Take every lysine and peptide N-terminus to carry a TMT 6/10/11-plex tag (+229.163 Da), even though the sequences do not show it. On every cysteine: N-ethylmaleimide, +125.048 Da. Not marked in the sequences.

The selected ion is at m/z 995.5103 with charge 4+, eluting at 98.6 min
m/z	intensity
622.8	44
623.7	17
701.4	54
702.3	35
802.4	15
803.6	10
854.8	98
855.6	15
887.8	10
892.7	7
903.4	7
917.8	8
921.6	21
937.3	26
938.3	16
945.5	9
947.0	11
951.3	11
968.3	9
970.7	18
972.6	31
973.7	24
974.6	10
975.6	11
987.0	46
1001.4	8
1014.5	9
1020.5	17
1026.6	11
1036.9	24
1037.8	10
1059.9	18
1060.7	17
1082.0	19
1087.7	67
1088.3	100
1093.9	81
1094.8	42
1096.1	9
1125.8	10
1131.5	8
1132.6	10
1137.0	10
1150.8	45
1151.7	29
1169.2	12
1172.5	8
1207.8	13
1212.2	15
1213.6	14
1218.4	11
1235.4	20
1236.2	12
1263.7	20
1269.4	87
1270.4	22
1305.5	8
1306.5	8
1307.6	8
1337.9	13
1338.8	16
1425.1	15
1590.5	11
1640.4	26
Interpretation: SAVLISSKPGCFVAGADINM[Oxidation]LSSCTTPQEATR (confident)
Mods: oxidation on M20
Molecular formula: C165[13C]8H282N42[15N]2O56S3
Calculated mass: 3977.9943 Da
Bond coverage: 15 of 31
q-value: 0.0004
Source protein: Trifunctional enzyme subunit alpha, mitochondrial (Hadha, Q8BMS1)
Position in protein: 87-118
Precursor neutral mass: 3978.012 Da
Peak annotations: {"701.4": "y(6)", "802.4": "y(7)", "903.4": "y(8)", "1131.5": "y(9)", "1218.4": "y(10)", "1305.5": "y(11)", "1590.5": "y(26)²⁺", "622.8": "b(8)²⁺", "937.3": "b(13)²⁺", "972.6": "b(14)²⁺", "1001.4": "b(15)²⁺", "1036.9": "b(16)²⁺", "1093.9": "b(17)²⁺", "1150.8": "b(18)²⁺", "1207.8": "b(19)²⁺", "1337.9": "b(21)²⁺", "1425.1": "b(23)²⁺"}

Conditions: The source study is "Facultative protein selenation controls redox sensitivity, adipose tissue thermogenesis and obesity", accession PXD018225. Organism: Mus musculus. Proteolysis: trypsin. Instrument used: LTQ Orbitrap Velos. Fragmentation used: CID. Fragment tolerance: 0.5 m/z.